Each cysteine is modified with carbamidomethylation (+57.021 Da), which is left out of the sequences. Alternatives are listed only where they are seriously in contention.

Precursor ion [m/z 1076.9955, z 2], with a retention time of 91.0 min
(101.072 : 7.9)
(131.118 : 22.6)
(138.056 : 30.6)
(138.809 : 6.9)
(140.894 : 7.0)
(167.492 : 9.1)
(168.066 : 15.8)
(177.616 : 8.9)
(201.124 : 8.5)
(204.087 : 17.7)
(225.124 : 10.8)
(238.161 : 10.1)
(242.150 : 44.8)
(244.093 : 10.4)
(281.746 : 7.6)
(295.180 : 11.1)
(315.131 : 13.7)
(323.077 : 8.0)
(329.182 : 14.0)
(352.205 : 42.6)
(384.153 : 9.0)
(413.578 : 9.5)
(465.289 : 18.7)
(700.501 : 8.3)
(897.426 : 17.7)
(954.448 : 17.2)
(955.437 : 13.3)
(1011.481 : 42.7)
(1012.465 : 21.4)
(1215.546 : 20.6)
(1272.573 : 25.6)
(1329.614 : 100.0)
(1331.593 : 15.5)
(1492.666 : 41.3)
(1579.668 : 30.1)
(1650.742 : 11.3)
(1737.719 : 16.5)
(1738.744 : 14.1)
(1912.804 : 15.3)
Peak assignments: 1329.614 = y15; 242.150 = b2; 1011.481 = y11; 352.205 = y4; 1492.666 = y16; 1272.573 = y14; 1215.546 = y13; 465.289 = y5; 897.426 = y9; 954.448 = y10; 329.182 = b3; 1650.742 = y18; 295.180 = y3; 225.124 = b2-NH3; 238.161 = y2; 101.072 = imm(Q)
Best candidate: LQSSSASYGGGFGGGSCQLGGGR(+6.02) (prob. 0.99)
Mods: a heavy SILAC label on R23
Error: +3.0 ppm
Matched intensity: 58%
Taxon: Homo sapiens
Neutral mass: 2151.976 Da

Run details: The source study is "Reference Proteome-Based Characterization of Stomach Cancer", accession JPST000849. This one is from Homo sapiens. Experimental condition: strain: SNU-5; material: cells; health: stomach cancer; fraction: fraction 7. Proteins were cut into peptides with trypsin. Run on Q Exactive, fragmented with HCD.